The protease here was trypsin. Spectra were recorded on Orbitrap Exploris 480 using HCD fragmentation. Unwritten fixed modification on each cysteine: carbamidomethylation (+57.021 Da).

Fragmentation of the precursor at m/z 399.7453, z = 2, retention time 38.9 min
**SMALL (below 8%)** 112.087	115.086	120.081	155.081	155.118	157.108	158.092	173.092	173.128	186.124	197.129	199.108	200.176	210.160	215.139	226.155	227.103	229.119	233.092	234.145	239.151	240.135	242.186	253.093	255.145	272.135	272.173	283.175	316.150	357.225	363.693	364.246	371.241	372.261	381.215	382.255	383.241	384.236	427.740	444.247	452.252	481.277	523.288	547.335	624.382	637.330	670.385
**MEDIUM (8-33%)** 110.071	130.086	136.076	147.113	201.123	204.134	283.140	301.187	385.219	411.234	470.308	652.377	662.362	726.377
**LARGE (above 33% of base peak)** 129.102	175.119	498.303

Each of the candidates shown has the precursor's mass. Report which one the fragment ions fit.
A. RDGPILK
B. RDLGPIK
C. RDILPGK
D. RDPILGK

Chosen: C (RDILPGK).

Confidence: 0.99
Interpreted peaks: y1-H2O at 129.102, b4 at 498.303, a4 at 470.308, y3 at 301.187, b3 at 385.219, y1 at 147.113, b6 at 652.377, y1-NH3 at 130.086, y2 at 204.134, a6 at 624.382, b2 at 272.135, y3-H2O at 283.175, b4-NH3 at 481.277, y2-H2O at 186.124, imm(R-NH3) at 112.087, a3 at 357.225